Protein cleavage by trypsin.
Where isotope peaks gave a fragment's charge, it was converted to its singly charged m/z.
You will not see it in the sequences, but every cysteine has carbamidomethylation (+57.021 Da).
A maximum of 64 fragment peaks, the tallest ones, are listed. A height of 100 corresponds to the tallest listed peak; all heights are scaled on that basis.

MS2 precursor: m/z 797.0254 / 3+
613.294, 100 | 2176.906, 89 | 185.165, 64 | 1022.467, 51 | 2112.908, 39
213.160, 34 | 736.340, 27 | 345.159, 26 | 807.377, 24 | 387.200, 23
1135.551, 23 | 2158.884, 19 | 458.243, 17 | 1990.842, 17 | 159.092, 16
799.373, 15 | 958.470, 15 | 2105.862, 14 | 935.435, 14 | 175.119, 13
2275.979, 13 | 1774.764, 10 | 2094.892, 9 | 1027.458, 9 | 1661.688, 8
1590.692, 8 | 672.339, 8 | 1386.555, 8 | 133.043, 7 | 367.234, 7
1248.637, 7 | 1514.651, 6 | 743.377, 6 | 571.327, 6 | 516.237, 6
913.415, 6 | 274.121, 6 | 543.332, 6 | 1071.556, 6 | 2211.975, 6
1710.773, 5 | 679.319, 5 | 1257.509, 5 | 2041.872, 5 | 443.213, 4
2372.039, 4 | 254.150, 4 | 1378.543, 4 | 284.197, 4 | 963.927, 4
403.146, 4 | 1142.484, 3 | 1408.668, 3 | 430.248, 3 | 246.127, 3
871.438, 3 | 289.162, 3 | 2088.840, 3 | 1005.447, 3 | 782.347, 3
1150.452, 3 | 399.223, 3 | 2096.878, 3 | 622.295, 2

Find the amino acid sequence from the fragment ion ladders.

Precursor record: m/z 797.0254 | charge 3+ | neutral mass 2388.054 Da.

y series | from C-terminus | start H2O + H+ (19.018):
y1 175.119: +156.101 = R
y3 387.200: +212.081 = perhaps D + P (order unknown)
y4 516.237: +129.037 = E
y5 613.294: +97.057 = P
y6 799.373: +186.079 = W
y7 913.415: +114.042 = N
y8 1027.458: +114.043 = N
y9 1142.484: +115.026 = D
y10 1257.509: +115.025 = D
y11 1386.555: +129.046 = E
y12 1514.651: +128.096 = K
y13 1661.688: +147.037 = M(+15.99)
y14 1774.764: +113.076 = L/I
y16 1990.842: +216.078 = perhaps D + T, or E + S (order unknown)
y17 2105.862: +115.020 = D
y18 2176.906: +71.044 = A
y19 2275.979: +99.073 = V
Spacing between the final y ion and MH+: 113.08 = L/I

b ladder (N-terminus first), start = proton (1.007):
b2 213.160: +212.153 = perhaps L/I + V (order unknown)
b3 284.197: +71.037 = A
b4 399.223: +115.026 = D
b ion 1590.692: +1191.469 = a gap of unknown composition

Putting the steps together: LVAD(216.078 Da)LM(+15.99)KEDDNNWPE(212.081 Da)R. This is not a full sequence. Read L as L or I.

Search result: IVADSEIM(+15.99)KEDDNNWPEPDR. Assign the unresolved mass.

SE weighs 216.075, for the gap of 216.078.
PD weighs 212.080, for the gap of 212.081.
Its calculated mass is 2388.054 Da, and the precursor gives 2388.054.

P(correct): 0.99
Ions assigned:
175.119 y1+
387.200 y3+
516.237 y4+
613.294 y5+
799.373 y6+
913.415 y7+
1027.458 y8+
1142.484 y9+
1257.509 y10+
1386.555 y11+
1514.651 y12+
1661.688 y13+
1774.764 y14+
1990.842 y16+
2105.862 y17+
2176.906 y18+
2275.979 y19+
213.160 b2+
284.197 b3+
399.223 b4+
1590.692 b14+
782.347 y6-NH3+
1710.773 y14-CH4SO+
2041.872 y17-CH4SO+
2088.840 y17-NH3+
2112.908 y18-CH4SO+
2158.884 y18-H2O+
2211.975 y19-CH4SO+
185.165 a2+
403.146 internal-ADSE
159.092 W immonium